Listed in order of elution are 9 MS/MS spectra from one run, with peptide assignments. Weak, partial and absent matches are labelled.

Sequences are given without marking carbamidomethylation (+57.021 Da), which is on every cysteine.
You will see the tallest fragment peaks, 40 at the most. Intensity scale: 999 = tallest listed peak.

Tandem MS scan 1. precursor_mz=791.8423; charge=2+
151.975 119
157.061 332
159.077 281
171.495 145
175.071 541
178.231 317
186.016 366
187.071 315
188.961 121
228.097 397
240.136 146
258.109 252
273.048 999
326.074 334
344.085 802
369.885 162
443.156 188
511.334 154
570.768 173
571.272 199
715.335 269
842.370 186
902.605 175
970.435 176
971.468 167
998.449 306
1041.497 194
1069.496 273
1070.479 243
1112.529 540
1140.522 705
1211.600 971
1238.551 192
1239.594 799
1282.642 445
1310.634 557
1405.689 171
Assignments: y_1 +S(+79.97) 186.02; y_2 +S 273.05; y_3 +A 344.09; y_4 +V 443.16; b_2 +GE 187.07; b_3 +A 258.11; b_7 715.34; b_10 +PGE 998.45; b_11 +A 1069.50; b_12 +A 1140.52; b_12²⁺ 570.77; b_13 +V 1239.59; b_14 +A 1310.63; y_2-H3PO4 175.07; y_3-H2O 326.07; a_2 159.08; a_11 1041.50; a_12 1112.53; a_13 1211.60; a_14 1282.64; b_12²⁺ iso1 571.27
Suggested sequence: GEATAERPGEAAVASS(+79.97), probability 80%; or GEATAERPGEAAVAS(+79.97)S, probability 20%

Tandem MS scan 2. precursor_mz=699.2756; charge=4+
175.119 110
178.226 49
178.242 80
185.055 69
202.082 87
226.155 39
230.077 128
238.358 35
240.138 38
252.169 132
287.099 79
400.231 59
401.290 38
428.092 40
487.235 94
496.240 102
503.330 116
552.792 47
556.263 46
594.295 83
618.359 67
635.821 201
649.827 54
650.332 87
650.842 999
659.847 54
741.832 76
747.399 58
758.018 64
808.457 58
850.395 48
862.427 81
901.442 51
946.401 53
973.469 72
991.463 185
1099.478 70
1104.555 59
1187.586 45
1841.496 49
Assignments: y_1 +R 175.12; y_4 +TKV 503.33; y_4²⁺ 252.17; y_5 +D 618.36; y_6 +E 747.40; y_7 +D 862.43; y_8 +E 991.46; y_8²⁺ 496.24; y_9 +I 1104.56; b_2 +ND 230.08; b_3 +G 287.10; b_9 946.40; y_8-H2O 973.47; y_8-H2O²⁺ 487.24; y_10-H3PO4 1187.59; y_10-H3PO4²⁺ 594.30; y_12-H3PO4²⁺ 741.83; a_2 202.08
Suggested sequence: NDGVKESSES(+79.97)TNT(+79.97)T(+79.97)IEDEDTKVR, probability 15%; or NDGVKESSES(+79.97)T(+79.97)NTT(+79.97)IEDEDTKVR, probability 10%; or NDGVKESSEST(+79.97)NT(+79.97)T(+79.97)IEDEDTKVR, probability 10%; or NDGVKESS(+79.97)ESTNT(+79.97)T(+79.97)IEDEDTKVR, probability 10%

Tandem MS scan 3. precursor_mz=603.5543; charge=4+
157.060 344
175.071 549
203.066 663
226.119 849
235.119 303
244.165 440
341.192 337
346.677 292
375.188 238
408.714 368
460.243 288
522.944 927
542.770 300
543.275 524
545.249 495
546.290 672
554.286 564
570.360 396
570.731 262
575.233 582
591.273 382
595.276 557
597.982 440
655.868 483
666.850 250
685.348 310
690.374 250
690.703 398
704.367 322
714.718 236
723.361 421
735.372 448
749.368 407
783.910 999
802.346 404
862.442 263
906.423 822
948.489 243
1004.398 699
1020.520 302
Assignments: y_3 +HGK 341.19; y_6²⁺ +HVD 346.68; y_7 +G 749.37; y_7²⁺ 375.19; y_8 +I 862.44; y_10 +GT 1020.52; y_13²⁺ +VNV 666.85; y_14²⁺ +H 735.37; y_15²⁺ +P 783.91; y_15³⁺ 522.94; b_14³⁺ 554.29
Suggested sequence: TY(+79.97)VRDKPHVNVGTIGHVDHGK isolated at M+2, probability 55%; or T(+79.97)YVRDKPHVNVGTIGHVDHGK isolated at M+2, probability 30%

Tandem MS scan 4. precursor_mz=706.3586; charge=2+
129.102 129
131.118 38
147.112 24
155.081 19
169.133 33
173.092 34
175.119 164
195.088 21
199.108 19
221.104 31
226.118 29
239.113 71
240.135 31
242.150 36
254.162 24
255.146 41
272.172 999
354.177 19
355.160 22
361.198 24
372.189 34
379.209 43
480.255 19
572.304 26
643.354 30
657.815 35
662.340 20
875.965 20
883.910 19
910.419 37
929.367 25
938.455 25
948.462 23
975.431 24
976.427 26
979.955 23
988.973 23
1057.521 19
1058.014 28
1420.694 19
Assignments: no assignments
Suggested sequence: unassigned

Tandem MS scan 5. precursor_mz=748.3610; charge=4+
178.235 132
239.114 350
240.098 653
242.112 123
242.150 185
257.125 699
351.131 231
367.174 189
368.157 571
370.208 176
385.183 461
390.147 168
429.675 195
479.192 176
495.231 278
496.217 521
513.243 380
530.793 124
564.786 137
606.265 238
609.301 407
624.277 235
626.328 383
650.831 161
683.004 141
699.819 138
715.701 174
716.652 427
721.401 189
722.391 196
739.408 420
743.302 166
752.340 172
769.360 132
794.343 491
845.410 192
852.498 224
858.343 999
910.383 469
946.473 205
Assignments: y_3 +HM(+15.99)S 390.15; y_7 858.34; y_7²⁺ 429.68; b_2 +QQ 257.13; b_3 +Q 385.18; b_4 +Q 513.24; b_5 +L 626.33; b_6 +L 739.41; b_7 +I 852.50; y_7-CH4SO 794.34; b_2-H2O 239.11; b_2-NH3 240.10; b_3-H2O 367.17; b_3-NH3 368.16; b_4-H2O 495.23; b_4-NH3 496.22; b_5-NH3 609.30; b_6-H2O 721.40; b_6-NH3 722.39; internal QL 242.15; internal QQL 370.21; internal PQQN(+0.98)H 606.27
Suggested sequence: QQQQLLIQQQQQQQQQQPQQN(+0.98)HM(+15.99)S, probability 65%; or QQQQLLIQQQQQQQQQQPQQ(+0.98)NHM(+15.99)S, probability 10%; or QQQQLLIQQQQQQQQQQPQ(+0.98)QNHM(+15.99)S, probability 10%

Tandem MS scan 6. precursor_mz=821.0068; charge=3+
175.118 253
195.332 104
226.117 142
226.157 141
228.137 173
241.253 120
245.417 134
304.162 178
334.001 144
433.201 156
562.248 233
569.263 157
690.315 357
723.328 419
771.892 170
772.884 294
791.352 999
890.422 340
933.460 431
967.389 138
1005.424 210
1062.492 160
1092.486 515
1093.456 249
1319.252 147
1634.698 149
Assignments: y_1 +R 175.12; y_2 +E 304.16; y_3 +E 433.20; y_4 +E 562.25; y_5 +Q 690.32; y_6 +T 791.35; y_7 +V 890.42; y_9 +SD 1092.49; b_2 +LN 228.14
Suggested sequence: LNQS(+79.97)GASVGTDEESDVTQEEER isolated at M+1, probability 40%; or LNQSGAS(+79.97)VGTDEESDVTQEEER isolated at M+1, probability 35%; or LNQSGASVGT(+79.97)DEESDVTQEEER isolated at M+1, probability 15%

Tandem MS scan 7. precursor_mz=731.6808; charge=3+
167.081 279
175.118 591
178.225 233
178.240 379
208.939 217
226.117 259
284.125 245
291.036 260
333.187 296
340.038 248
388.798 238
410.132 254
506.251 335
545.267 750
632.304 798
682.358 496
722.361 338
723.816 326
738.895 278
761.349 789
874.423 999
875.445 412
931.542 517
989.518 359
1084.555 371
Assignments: y_1 +R 175.12; y_3 +AS 333.19; y_5 +PD 545.27; y_6 +S 632.30; y_7 +E 761.35; y_8 +L 874.42; y_10 +PL 1084.56; internal PDA 284.13
Suggested sequence: SDSQQAVKS(+79.97)PPLLESPDASR isolated at M+1, probability 65%; or SDS(+79.97)QQAVKSPPLLESPDASR isolated at M+1, probability 10%; or S(+79.97)DSQQAVKSPPLLESPDASR isolated at M+1, probability 10%

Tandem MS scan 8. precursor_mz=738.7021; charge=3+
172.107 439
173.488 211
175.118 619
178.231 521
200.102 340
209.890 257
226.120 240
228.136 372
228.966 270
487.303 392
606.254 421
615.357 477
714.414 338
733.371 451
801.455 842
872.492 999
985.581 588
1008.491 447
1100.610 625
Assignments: y_1 +R 175.12; y_4 +ALQ 487.30; y_5 +Q 615.36; y_6 +V 714.41; y_7 +S 801.46; y_8 +A 872.49; y_9 +L 985.58; y_10 +D 1100.61; b_2 +QA 200.10; b_11-H2O²⁺ 606.25; a_2 172.11
Suggested sequence: QALNTDNYGHDLASVQALQR, probability 90%
PTMs: none | Monoisotopic mass: 2213.0825 Da

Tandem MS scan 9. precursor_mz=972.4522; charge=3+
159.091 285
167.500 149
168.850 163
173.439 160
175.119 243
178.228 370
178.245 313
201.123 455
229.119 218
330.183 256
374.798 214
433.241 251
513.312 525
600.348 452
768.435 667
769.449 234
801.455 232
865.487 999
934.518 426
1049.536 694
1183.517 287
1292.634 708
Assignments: y_1 +R 175.12; y_4 +PLQ 513.31; y_5 +S 600.35; y_7 +PA 768.44; y_8 +P 865.49; y_8²⁺ 433.24; b_2 +EV 229.12; y_9-H3PO4 934.52; y_10-H3PO4 1049.54; y_12-H3PO4 1292.63; a_2 201.12; W immonium 159.09
Suggested sequence: EVSPYFKNSAGGTSVGWDS(+79.97)PPASPLQR isolated at M+1, probability 90%
PTMs: phosphorylation on S19 | Monoisotopic mass: 2913.3335 Da

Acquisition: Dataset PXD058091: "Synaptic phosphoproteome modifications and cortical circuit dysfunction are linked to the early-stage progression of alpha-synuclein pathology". In terms of species, the sample is from Mus musculus. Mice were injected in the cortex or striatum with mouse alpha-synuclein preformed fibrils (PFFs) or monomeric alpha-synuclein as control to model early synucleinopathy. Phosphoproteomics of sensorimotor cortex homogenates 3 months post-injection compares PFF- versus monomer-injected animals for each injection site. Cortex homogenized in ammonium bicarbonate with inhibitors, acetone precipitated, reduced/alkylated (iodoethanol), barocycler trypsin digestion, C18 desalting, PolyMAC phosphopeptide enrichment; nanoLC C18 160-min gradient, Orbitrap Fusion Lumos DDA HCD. Sample details: strain: C57; material: sensorimotor cortex homogenate; treatment: alpha-synuclein preformed fibrils; time: 3 months post-injection; extract: phosphopeptide enrichment (PolyMAC). enzyme=trypsin. The peptide ions were fragmented by HCD; the mass spectrometer was Orbitrap Fusion Lumos.